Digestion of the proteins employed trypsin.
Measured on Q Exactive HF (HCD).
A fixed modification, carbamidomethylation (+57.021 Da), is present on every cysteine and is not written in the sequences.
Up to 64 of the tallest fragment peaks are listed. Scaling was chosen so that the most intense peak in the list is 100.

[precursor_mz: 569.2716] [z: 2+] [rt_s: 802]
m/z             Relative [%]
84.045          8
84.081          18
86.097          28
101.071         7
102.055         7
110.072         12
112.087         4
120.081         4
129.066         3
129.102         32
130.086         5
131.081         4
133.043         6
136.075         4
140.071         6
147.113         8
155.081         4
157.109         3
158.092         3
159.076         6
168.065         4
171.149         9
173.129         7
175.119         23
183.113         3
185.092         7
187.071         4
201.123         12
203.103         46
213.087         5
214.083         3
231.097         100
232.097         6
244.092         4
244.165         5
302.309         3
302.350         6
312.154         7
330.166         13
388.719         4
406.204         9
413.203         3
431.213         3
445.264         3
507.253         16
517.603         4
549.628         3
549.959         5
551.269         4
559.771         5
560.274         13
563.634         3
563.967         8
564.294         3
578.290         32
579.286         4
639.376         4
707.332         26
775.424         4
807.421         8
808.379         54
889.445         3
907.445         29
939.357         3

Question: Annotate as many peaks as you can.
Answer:
- y1, 175.119
- y4, 406.204
- y5, 507.253
- y6, 578.290
- y7, 707.332
- y8, 808.379
- y9, 907.445
- b2, 231.097
- b3, 330.166
- b4, 431.213
- y1-H2O, 157.109
- y1-NH3, 158.092
- y9-H2O, 889.445
- b2-H2O, 213.087
- b3-H2O, 312.154
- b4-H2O, 413.203
- a2, 203.103
- int. VT-CO, 173.129
- int. VT-H2O, 183.113
- int. VT, 201.123
- Imm-E-H2O, 84.045
- Imm-E, 102.055
- Imm-R-NH3, 112.087

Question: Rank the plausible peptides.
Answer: TEVTEATSSGR
P(correct): 99%

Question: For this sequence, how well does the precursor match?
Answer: Since the calculated m/z is 569.2727, the error works out to -2.0 ppm.

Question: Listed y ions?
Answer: y1, y4, y5, y6, y7, y8 and y9.